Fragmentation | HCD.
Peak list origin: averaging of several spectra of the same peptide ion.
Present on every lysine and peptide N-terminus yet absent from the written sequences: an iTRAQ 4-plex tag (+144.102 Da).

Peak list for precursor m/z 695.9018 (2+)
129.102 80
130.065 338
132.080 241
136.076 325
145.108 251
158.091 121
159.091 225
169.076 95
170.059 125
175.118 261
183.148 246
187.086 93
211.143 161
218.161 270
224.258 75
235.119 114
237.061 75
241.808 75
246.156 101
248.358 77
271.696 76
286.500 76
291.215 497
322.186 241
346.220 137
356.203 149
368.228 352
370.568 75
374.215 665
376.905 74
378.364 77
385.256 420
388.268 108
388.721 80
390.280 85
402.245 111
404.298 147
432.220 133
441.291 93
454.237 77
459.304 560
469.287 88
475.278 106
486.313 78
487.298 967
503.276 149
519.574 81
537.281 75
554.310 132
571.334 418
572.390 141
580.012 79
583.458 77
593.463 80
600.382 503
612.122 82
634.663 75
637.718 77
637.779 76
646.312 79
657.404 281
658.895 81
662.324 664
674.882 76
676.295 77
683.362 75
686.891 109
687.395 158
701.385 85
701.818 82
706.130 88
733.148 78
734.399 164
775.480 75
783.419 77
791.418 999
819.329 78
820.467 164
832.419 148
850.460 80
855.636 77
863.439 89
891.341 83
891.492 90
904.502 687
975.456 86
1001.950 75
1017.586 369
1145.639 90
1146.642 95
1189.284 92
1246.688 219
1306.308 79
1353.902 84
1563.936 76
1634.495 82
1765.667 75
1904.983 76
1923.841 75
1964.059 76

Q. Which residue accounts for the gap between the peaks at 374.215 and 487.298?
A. They sit 113.083 apart, and that matches leucine or isoleucine (L/I) (residue mass 113.084).

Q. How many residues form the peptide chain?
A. The peptide has 10 residues.

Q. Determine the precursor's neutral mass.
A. Multiplying (m/z − 1.00728) by 2 gives a neutral mass of 1389.789 Da.

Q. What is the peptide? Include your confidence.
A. TQIIGYWPLR
Confidence in the match: very strong, 99%
Also possible: none in contention

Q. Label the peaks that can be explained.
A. [(136.08, "Imm-Y"), (145.11, "whole tag"), (158.09, "y1-NH3"), (159.09, "Imm-W"), (175.12, "y1"), (183.15, "int. PL-CO"), (211.14, "int. PL"), (218.16, "a1"), (246.16, "b1"), (346.22, "a2"), (356.20, "b2-H2O"), (368.23, "y3-NH3"), (374.22, "b2"), (385.26, "y3"), (459.30, "a3"), (469.29, "b3-H2O"), (487.30, "b3"), (554.31, "y4-NH3"), (571.33, "y4"), (572.39, "a4"), (600.38, "b4"), (657.40, "b5"), (686.89, "precursor-H2O++"), (687.40, "precursor-H2O++ isotope"), (734.40, "y5"), (791.42, "y6"), (820.47, "b6"), (904.50, "y7"), (1017.59, "y8"), (1145.64, "y9"), (1146.64, "y9 isotope")]

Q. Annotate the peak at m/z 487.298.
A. That peak, m/z 487.298, is b3: the first 3 residues (TQI), charge 1+.

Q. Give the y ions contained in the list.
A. y1, y3, y4, y5, y6, y7, y8 and y9.

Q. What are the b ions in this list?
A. b1, b2, b3, b4, b5 and b6.